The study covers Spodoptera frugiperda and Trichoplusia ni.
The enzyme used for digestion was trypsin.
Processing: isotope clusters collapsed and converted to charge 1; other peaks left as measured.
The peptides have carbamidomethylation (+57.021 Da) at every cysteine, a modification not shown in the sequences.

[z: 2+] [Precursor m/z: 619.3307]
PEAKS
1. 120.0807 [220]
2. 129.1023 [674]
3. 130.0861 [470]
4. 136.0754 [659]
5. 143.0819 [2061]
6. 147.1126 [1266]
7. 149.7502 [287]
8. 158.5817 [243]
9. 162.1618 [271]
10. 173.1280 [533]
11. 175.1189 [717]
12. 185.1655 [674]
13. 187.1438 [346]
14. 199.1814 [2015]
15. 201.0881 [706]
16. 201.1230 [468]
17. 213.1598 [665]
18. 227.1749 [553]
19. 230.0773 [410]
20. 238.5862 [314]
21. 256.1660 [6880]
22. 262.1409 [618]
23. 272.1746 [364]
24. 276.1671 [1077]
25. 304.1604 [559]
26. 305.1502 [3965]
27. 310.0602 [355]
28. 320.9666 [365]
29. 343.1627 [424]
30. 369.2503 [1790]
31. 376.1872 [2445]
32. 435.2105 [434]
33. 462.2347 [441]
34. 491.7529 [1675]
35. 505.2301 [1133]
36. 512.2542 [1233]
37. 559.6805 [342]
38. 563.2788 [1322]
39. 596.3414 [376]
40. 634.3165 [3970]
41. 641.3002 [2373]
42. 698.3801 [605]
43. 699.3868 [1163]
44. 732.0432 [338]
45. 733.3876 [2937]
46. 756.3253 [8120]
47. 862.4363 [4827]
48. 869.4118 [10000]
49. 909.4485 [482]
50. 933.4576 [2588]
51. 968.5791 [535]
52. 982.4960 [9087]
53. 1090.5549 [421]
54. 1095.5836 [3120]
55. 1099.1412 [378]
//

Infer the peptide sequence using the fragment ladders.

Precursor: m/z 619.3307; charge: 2+; neutral mass: 1236.647 Da.

y series, read from the C-terminus, starting from water plus a proton (19.018):
y1 175.1189: +156.1011 = R
y2 304.1604: +129.0415 = E
y4 512.2542: +208.0938 = a gap that could be A + H
y5 641.3002: +129.0460 = E
y6 756.3253: +115.0251 = D
y7 869.4118: +113.0865 = L/I
y8 982.4960: +113.0842 = L/I
y9 1095.5836: +113.0876 = L/I
Whole peptide (MH+) minus the last y ion: 142.07 = maybe A + A

b ladder, starting at 1.007 for a proton, read from the N-terminus:
b? 143.0819: +142.0746 = maybe A + A
b? 256.1660: +113.0841 = L/I
b? 369.2503: +113.0843 = L/I

Partial sequence: <gap 142.0746>LLLDE<gap 208.0938>ER. Read L as L or I.

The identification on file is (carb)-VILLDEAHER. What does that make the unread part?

- (carb)-V: calculated 142.074, observed 142.0746
- AH: calculated 208.096, observed 208.0938
The whole peptide comes to 1236.646 Da, against 1236.647 measured.

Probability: 85%
Peak annotations:
143.0819: b1
175.1189: y1
199.1814: int. IL-CO
201.0881: int. EA
227.1749: int. IL
256.1660: b2
304.1604: y2
369.2503: b3
435.2105: y7^2+
491.7529: y8^2+
512.2542: y4
641.3002: y5
756.3253: y6
869.4118: y7
982.4960: y8
1095.5836: y9